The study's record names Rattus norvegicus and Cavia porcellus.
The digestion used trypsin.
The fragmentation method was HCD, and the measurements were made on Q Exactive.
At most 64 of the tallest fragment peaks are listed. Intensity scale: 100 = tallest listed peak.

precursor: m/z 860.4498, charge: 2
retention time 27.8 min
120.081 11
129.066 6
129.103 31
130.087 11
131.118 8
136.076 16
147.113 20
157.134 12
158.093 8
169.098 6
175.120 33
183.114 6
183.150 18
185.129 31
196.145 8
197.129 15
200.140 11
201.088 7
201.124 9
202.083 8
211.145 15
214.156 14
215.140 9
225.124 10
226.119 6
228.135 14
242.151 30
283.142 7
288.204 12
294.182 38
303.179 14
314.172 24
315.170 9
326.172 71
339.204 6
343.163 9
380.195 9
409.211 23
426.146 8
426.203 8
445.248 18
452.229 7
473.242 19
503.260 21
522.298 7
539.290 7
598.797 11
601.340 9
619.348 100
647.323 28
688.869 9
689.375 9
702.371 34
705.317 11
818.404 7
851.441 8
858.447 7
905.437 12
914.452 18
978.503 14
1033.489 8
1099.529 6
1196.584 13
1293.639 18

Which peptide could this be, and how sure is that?
IAELPPANPDHIGGYR
Probability: 99%

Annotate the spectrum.
| m/z | ion |
|---|---|
| 702.37 | y(6) |
| 175.12 | y(1) |
| 185.13 | b(2) |
| 647.32 | y(12)++ |
| 314.17 | b(3) |
| 914.45 | y(8) |
| 1293.64 | y(12) |
| 136.08 | Y immonium |
| 228.14 | int IGG |
| 1196.58 | y(11) |
| 157.13 | a(2) |
| 598.80 | y(11)++ |
| 380.20 | int PPAN |
| 158.09 | y(1)-NH3 |
| 851.44 | precursor-H2O++ |
| 283.14 | int PAN |
| 452.23 | y(4) |
| 1099.53 | y(10) |
Likely also present: QISNLQQSISDAEQR (2+), giving b(2) 242.15, y(2) 303.18, y(4) 503.26, y(6) 705.32, y(7) 818.40, y(8) 905.44, y(9) 1033.49